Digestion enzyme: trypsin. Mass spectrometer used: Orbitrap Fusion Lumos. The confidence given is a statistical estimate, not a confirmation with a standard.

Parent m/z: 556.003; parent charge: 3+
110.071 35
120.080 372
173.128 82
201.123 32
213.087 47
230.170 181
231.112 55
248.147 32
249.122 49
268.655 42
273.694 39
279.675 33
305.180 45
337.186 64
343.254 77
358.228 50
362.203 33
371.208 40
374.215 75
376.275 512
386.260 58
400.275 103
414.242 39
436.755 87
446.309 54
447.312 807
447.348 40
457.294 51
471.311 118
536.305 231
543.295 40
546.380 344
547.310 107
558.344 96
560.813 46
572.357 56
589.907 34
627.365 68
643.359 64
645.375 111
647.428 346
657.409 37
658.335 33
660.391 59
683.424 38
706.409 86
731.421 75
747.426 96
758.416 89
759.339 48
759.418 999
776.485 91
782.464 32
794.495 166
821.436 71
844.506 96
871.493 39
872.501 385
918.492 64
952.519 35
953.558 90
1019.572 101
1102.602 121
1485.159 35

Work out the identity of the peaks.
376.275: y1
447.312: y2
546.380: y3
273.694: y3(2+)
647.428: y4
794.495: y5
343.254: b1
471.311: b2
558.344: b3
645.375: b4
759.418: b5
872.501: b6
1019.572: b7
776.485: y5-H2O
627.365: b4-H2O
1102.602: b8-H2O
731.421: a5
844.506: a6
173.128: int. TV-CO
201.123: int. TV
231.112: int. FT-H2O
249.122: int. FT
120.080: Imm-F
230.170: cleaved tag

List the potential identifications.
[+229.1629]-LQSSNIFTVAK[+229.1629]
Posterior probability: 99%
Runners-up: nothing close

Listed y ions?
y1, y2, y3, y4 and y5.

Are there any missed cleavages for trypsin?
Count: 0.

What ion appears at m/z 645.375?
m/z 645.375 is due to b4, that is, the first 4 residues (LQSS), charge 1+.